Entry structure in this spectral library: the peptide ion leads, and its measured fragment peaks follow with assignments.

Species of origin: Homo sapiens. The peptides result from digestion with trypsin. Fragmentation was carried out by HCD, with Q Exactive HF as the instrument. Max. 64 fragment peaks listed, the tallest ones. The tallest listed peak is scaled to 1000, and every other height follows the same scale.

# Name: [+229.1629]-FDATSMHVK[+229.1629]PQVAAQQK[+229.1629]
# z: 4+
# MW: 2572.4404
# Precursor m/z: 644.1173
#Peak m/z	abundance	annotation
110.07	810	imm(H)
115.09	46
188.16	42
209.14	48	int. HV-CO
226.12	179	int. PQ
230.17	1000	tag ion
237.13	39	int. HV
297.70	47
307.69	50
313.24	43
325.19	66	int. PQV
330.27	34
349.24	68	a1
376.28	329	y1
377.24	77	b1
386.26	198
455.32	68	int. K[+229.1629]P
457.33	80	int. VK[+229.1629]
464.27	57	a2
483.31	34
486.32	38	y2-H2O
487.31	105	y2-NH3
492.27	226	b2
492.61	148	b9+++
496.25	69
504.33	263	y2
510.24	158	b7++
547.31	49
558.31	56
559.78	37	b8++
563.30	121	b3
567.64	54	b11+++
583.38	62	int. K[+229.1629]PQ
612.36	602
615.37	136	y3-NH3
632.39	127	y3
646.34	68	b4-H2O
654.45	51
664.35	123	b4
675.40	34
677.42	118
682.44	85	int. VK[+229.1629]PQ
703.43	180	y4
723.39	60	a5
724.41	39
728.46	75	y9++
733.37	186	b5-H2O
738.41	151	b9++
751.38	367	b5
773.01	40
774.47	133	y5
847.49	51
850.96	43	b11++
854.43	97	a6
864.41	171	b6-H2O
873.53	63	y6
882.42	404	b6
888.08	36
1019.48	80	b7
1065.59	47
1066.59	57
1069.60	89
1098.65	91	y8
1135.57	34
Estimated confidence: 99%

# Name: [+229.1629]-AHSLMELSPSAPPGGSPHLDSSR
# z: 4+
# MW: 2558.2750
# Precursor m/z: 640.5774
#Peak m/z	abundance	annotation
110.07	876	imm(H)
120.08	122
136.08	94
141.10	112
157.10	177	int. SP-CO
167.08	347	int. SP-H2O
175.12	268	y1
185.09	262	int. SP
201.12	82	int. SL
208.96	99
219.64	164	b2++
230.17	1000	tag ion
230.18	150
235.12	213	int. PH
236.10	110
238.12	235
248.18	458
249.16	95
254.11	234
254.15	292	b3-H2O++
261.09	186	int. ME
263.15	470	b3++
281.12	99
296.69	170
299.14	147	int. PGGS
301.21	249	b1
305.70	507
310.69	248	b4-H2O++
319.69	606	b4++
343.25	117
349.18	527	y3
357.68	134	y6++
376.28	313
385.22	231	b5++
406.21	128	y7++
438.27	432	b2
449.74	489	b6++
464.21	159	y4
497.30	102	a3
506.74	144	y10++
507.29	298	b3-H2O
525.30	816	b3
546.27	107	y11-H2O++
555.27	649	y11++
577.29	206	y5
594.79	86	y12-H2O++
603.80	612	y12++
608.37	114
608.88	991
620.37	152	b4-H2O
629.40	100
638.38	593	b4
714.35	133	y6
769.42	318	b5
811.41	469	y7
858.41	110
870.47	87	a6
898.47	347	b6
955.46	115	y9
1012.48	341	y10
1058.62	97
1062.63	123
1109.53	810	y11
1206.59	241	y12
Estimated confidence: 99%

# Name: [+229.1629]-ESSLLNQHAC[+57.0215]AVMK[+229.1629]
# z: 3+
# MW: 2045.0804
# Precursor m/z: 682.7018
#Peak m/z	abundance	annotation
110.07	1000	imm(H)
120.08	31
132.08	44
176.16	25
181.11	62	int. HA-CO
186.15	24
188.16	39
209.10	89	int. HA
212.10	41
220.12	24
221.10	85
226.08	24
228.13	48	int. LN
230.17	474	tag ion
230.18	44
232.08	63	int. AC[+57.0215]
243.11	36	int. NQ
248.11	21
249.10	49
260.11	50
301.21	21
303.11	48	int. AC[+57.0215]A
313.24	25
317.14	22
318.12	25
329.24	30
331.14	45	int. C[+57.0215]AV
331.22	50	a1
359.21	98	b1
376.28	346	y1
446.24	68	b2
487.31	38
501.28	22
505.28	53	a3
507.32	359	y2
515.27	67	b3-H2O
533.28	341	b3
538.78	66
547.30	50
555.81	35
561.29	42	b8-NH3++
569.81	65	b8++
605.32	39	b9++
606.38	203	y3
618.37	162	a4
628.35	82	b4-H2O
639.84	25
646.36	676	b4
677.42	180	y4
685.34	38	b10++
731.45	44	a5
759.44	418	b5
776.47	28
837.45	242	y5
845.49	42	a6
873.49	375	b6
890.51	136
908.49	221	y6
973.55	56	a7
984.52	46	b7-NH3
1001.55	292	b7
1045.55	30	y7
1207.61	39
1208.61	46
Estimated confidence: 99%

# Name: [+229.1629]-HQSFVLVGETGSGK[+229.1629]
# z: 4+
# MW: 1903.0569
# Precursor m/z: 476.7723
#Peak m/z	abundance	annotation
110.07	609	imm(H)
117.07	71	int. GS-CO
120.08	683	imm(F)
145.06	93	int. GS
159.08	132	int. TG
167.08	58
170.04	66
170.12	87
173.15	72
175.12	78
176.16	65
185.16	160	int. VL-CO
187.07	122	int. GE
188.16	65
192.63	104
209.23	77
209.23	57
213.09	69
213.16	83	int. VL
219.15	68
230.17	938	tag ion
230.18	120
248.15	216	b2++
268.66	78
270.11	106
280.17	178	y4-H2O++
282.66	421	b3-H2O++
291.66	498	b3++
339.23	77	a1
342.20	191
351.20	348
356.19	459	b4-H2O++
365.20	482	b4++
367.23	393	b1
376.28	588	y1
400.73	259
414.73	397	b5++
433.30	1000	y2
460.27	73
471.27	63	b6++
471.33	140
495.29	174	b2
520.33	340	y3
559.34	97	y4-H2O
562.32	94
564.31	202	b3-H2O
570.40	88
577.35	345	y4
579.34	70	y10-H2O++
582.32	331	b3
607.34	103
608.34	112
660.39	74	y5-H2O
678.40	77	y5
701.39	155	a4
711.38	119	b4-H2O
729.39	612	b4
795.39	57
795.49	74
797.51	154
800.46	97	a5
828.46	495	b5
846.45	64	y7-H2O
941.54	134	b6
Estimated confidence: 99%